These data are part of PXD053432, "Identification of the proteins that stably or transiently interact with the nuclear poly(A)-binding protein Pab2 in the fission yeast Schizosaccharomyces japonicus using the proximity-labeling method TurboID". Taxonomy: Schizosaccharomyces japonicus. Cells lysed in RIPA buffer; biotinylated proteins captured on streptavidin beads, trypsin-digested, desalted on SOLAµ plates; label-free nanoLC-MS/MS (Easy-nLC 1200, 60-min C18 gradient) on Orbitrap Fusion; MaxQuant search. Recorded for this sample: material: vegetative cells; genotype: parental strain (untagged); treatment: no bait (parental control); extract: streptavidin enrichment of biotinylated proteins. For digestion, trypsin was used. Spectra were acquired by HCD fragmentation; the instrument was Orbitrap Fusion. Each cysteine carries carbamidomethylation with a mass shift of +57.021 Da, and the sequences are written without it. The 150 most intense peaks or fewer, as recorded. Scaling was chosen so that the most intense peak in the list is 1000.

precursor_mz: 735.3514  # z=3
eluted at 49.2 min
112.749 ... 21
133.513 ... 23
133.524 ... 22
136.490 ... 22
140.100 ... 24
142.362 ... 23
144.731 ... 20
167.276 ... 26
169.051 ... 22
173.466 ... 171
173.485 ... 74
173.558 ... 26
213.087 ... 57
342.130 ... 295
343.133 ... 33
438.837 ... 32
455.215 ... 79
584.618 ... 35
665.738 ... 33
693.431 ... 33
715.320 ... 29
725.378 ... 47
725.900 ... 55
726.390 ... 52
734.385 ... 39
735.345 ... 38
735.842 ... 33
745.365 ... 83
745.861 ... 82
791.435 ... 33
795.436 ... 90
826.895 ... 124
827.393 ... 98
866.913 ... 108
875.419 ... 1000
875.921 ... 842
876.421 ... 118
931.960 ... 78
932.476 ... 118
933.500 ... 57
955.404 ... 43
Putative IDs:
1. DPELPYGEWNAHYSALVSR - highly likely, 90%
Modified residues: none; Mass error: -0.5 ppm; Bonds covered: 6 of 18; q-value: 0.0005; Observed mass: 2203.032 Da; Order taken from the database: D1-P2, G7-H12, Y13-R19
Peaks accounted for:
875.419	y15²⁺
875.921	y15²⁺ 13C
342.130	b3
826.895	y14²⁺
876.421	y15²⁺ 13C2
866.913	y15-NH3²⁺
827.393	y14²⁺ 13C
795.436	y7
745.365	y13²⁺
745.861	y13²⁺ 13C
455.215	b4
931.960	y16²⁺
213.087	b2
343.133	b3 13C